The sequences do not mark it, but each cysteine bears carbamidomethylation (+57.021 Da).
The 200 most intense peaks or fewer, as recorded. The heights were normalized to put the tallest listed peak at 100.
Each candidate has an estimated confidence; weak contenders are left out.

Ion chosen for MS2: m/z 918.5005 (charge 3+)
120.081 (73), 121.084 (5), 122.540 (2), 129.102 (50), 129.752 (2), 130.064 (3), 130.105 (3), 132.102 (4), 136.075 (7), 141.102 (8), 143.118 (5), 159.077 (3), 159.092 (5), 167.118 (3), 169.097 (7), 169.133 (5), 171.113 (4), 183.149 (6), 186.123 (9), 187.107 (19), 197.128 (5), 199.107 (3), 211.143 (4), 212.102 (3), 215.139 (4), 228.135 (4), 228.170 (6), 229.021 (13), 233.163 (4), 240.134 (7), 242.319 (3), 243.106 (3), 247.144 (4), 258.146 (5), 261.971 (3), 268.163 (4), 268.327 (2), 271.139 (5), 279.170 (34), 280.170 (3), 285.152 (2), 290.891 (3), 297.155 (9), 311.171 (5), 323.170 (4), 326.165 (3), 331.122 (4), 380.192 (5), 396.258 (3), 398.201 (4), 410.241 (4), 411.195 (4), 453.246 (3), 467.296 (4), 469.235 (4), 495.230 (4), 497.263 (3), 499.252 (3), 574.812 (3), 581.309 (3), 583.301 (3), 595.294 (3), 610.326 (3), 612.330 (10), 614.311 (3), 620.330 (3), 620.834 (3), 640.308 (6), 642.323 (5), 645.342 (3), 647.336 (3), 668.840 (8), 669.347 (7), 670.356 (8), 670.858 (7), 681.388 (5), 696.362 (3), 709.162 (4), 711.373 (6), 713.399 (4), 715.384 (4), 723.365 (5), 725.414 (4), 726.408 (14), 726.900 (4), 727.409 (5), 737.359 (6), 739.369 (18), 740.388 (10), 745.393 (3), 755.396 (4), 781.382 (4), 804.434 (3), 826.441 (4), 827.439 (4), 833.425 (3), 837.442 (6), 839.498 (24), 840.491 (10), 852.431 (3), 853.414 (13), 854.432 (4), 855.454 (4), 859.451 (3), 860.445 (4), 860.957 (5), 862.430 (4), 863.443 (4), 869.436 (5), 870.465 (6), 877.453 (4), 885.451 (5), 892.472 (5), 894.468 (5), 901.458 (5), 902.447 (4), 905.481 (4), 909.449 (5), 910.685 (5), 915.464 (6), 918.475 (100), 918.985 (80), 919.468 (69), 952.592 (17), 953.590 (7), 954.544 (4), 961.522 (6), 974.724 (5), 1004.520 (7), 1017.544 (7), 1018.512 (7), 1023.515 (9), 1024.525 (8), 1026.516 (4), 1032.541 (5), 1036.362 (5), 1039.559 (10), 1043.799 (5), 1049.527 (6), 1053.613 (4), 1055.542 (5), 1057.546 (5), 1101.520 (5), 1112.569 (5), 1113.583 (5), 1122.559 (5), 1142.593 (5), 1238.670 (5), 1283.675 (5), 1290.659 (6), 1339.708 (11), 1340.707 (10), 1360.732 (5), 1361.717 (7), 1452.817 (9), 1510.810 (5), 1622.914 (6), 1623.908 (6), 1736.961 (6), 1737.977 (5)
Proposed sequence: KVPAATSAIITNDGIGINPAQTAGNVFL (0.90)
Mods: none
Formula: C122H201N33O39
Monoisotopic mass: 2752.4759 Da
Error: +1.4 ppm
Backbone bonds with an ion: 14 of 27
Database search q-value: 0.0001
From protein: Ubiquitin-fold modifier 1 (UFM1, P61960)
Position in protein: 41-68
Taxon: Homo sapiens
Order not fixed by the main ion series: K1-V2, P3-A4, T6-A8, N12-G14, G16-I17, P19-T22, A23-V26
Fragment ions: 120.081 imm(F), 121.084 imm(F) 13C, 132.102 y1+, 211.143 b2-NH3+, 228.135 internal-GIG, 228.170 b2+, 240.134 internal-PAA, 268.163 internal-VPA, 271.139 internal-GNV, 279.170 y2+, 297.155 internal-PAQ, 331.122 internal-TND, 396.258 b4+, 398.201 internal-PAQT, 411.195 internal-NPAQ, 467.296 b5+, 499.252 internal-PAATSA, 620.330 y6+, 670.356 b14++, 670.858 b14++ 13C, 726.408 b8+, 726.900 b15++, 727.409 b8+ 13C, 839.498 b9+, 952.592 b10+, 953.590 b10+ 13C, 1017.544 y10+, 1053.613 b11+, 1283.675 y13-H2O+, 1339.708 b14+, 1340.707 b14+ 13C, 1452.817 b15+, 1622.914 b17+, 1623.908 b17+ 13C, 1736.961 b18+, 1737.977 b18+ 13C

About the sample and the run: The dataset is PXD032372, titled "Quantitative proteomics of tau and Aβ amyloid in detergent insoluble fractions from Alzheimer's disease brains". The analysed material came from Homo sapiens. Conditions of this sample: material: frontal cortex; clinical group: Alzheimer's disease. The digestion used Lys-N. Mass spectrometer Orbitrap Eclipse, fragmentation HCD.